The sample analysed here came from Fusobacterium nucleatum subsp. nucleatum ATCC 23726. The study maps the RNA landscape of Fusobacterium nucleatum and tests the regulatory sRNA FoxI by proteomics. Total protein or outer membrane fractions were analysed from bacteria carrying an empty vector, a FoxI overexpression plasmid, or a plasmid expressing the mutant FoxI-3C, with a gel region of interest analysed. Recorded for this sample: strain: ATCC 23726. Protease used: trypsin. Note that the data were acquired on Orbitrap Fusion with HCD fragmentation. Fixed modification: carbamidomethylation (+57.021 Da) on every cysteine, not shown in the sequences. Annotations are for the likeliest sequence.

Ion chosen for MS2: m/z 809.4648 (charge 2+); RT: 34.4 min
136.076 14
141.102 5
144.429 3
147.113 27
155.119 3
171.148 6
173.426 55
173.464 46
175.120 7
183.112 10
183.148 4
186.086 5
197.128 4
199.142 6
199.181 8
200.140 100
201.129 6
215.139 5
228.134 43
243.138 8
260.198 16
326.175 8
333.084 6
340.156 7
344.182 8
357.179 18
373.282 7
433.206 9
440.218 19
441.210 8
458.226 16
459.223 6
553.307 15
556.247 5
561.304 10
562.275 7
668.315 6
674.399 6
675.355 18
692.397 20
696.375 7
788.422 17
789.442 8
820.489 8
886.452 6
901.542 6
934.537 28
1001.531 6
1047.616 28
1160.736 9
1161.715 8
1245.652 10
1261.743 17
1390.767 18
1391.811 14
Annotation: 147.11 y1; 260.20 y2; 373.28 y3; 692.40 y6; 820.49 y7; 934.54 y8; 1047.62 y9; 1261.74 y11; 1390.77 y12; 228.13 b2; 357.18 b3; 458.23 b4; 1245.65 b11; 674.40 y6-H2O; 340.16 b3-NH3; 440.22 b4-H2O; 553.31 b5-H2O; 200.14 a2; 197.13 internal TL-H2O; 215.14 internal TL; 344.18 internal IET; 433.21 internal GFDI
Sequences that fit: {"NIETLINKGFDIIK": "99%"}
Modified residues: none | Cleavages seen: 10 of 13 | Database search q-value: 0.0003 | Protein: N-acetyl sugar amidotransferase (HMPREF0397_1941, D5RFF6) | Protein's organism: Fusobacterium nucleatum | Measured neutral mass: 1616.915 Da | Order not shown by the fragments: N1-I2, G9-D11